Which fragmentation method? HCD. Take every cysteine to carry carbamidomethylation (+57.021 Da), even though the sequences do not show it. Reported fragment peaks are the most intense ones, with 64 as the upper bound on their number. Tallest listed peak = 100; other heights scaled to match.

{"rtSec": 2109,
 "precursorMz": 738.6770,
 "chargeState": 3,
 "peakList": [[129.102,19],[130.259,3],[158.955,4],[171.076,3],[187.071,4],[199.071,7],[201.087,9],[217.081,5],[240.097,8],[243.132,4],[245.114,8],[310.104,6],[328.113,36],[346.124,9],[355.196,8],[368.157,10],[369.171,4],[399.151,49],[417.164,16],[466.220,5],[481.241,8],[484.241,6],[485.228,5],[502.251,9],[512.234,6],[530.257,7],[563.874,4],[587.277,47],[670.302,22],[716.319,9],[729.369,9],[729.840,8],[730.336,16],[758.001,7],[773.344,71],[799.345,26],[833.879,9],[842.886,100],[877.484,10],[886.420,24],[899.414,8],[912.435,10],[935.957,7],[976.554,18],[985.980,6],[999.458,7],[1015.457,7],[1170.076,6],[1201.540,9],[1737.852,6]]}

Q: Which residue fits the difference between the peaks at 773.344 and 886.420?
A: Between the peaks lies a gap of 113.076, matching leucine or isoleucine (L/I), for which the residue mass is 113.084.

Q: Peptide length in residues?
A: 20 residues long.

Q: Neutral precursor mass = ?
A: Take the m/z, subtract 1.00728, multiply what remains by 3, and you get 2213.009 Da.

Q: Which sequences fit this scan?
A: ESEALPEKEGEELGEGERPE, confident

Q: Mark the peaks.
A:
245.11 y2
530.26 y4
587.28 y5
716.32 y6
773.34 y7
886.42 y8
1015.46 y9
1201.54 y11
729.84 y13(2+)
899.41 y16(2+)
999.46 y18(2+)
217.08 b2
346.12 b3
417.16 b4
842.89 b16(2+)
199.07 b2-18
328.11 b3-18
399.15 b4-18
512.23 b5-18
833.88 b16-18(2+)
187.07 internal EG
201.09 internal EA
243.13 internal EL
355.20 internal PEK
484.24 internal PEKE
670.30 internal PEKEGE

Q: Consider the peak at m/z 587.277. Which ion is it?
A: m/z 587.277 represents y5, namely the last 5 residues (GERPE), charge 1+.

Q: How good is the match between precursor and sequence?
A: That is an error of +5.4 ppm, since the calculated m/z is 738.6730.

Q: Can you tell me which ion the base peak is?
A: What appears at m/z 842.886 is b16(2+), namely the first 16 residues (ESEALPEKEGEELGEG), charge 2+.

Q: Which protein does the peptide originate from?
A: Caveolae-associated protein 1 (CAVIN1, Q6NZI2), residues 174 to 193.